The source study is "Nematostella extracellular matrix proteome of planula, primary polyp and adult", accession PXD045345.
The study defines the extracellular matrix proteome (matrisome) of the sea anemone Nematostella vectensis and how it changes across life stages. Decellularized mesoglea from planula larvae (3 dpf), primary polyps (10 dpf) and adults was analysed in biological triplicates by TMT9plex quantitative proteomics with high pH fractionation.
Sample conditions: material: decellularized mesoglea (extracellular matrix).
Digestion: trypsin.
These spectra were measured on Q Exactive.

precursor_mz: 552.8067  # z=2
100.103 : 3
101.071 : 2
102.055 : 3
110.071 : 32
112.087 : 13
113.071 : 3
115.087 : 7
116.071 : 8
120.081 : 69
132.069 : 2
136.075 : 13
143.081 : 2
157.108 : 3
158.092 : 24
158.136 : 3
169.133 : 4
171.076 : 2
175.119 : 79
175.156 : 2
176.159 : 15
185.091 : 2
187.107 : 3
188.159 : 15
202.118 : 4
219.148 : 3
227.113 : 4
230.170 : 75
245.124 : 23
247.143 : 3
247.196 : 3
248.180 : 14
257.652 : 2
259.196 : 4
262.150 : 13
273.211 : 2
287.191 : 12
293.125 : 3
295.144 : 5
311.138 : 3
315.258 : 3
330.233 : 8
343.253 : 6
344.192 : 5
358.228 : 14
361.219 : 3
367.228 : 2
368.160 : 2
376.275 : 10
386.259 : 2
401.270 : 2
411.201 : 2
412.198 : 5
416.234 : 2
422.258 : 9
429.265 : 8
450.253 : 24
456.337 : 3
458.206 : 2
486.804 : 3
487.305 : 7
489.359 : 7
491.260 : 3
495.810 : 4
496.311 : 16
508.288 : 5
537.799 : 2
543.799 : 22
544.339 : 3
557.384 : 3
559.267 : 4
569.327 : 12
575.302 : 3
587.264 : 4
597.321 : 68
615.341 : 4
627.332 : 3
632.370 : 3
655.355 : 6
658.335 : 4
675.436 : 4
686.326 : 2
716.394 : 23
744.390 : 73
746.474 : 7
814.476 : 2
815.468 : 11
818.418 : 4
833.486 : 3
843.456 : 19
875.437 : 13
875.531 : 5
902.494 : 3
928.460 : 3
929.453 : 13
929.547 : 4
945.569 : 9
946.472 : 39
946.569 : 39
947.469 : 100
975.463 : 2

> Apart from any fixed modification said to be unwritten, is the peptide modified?
Yes, namely a TMT 6/10/11-plex tag on the N-terminus.

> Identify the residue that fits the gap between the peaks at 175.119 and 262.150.
That is a gap of 87.031, so it matches serine (S) (residue mass 87.032).

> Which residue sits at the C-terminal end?
Arginine, written R.

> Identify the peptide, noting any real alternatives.
(+229.16)-GYFFVSR
Posterior probability: 0.99

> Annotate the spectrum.
112.087	imm. R-17
120.081	imm. F
136.075	imm. Y
157.108	y1-18
158.092	y1-17
175.119	y1
187.107	int. VS
219.148	int. FV-28
230.170	intact tag
245.124	y2-17
247.143	int. FV
259.196	a1
262.150	y2
287.191	b1
295.144	int. FF
311.138	int. YF
344.192	y3-17
361.219	y3
422.258	a2
450.253	b2
458.206	int. YFF
491.260	y4-17
508.288	y4
543.799	prec-18^2
569.327	a3
597.321	b3
655.355	y5
716.394	a4
744.390	b4
815.468	a5
818.418	y6
843.456	b5

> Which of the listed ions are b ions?
b1, b2, b3, b4 and b5.

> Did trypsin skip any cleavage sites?
No.

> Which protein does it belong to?
Membrane palmitoylated protein 2 (NEMVEDRAFT_v1g116416, A7SFE0), residues 357 to 363; the same sequence is also encoded elsewhere (other genes: 1).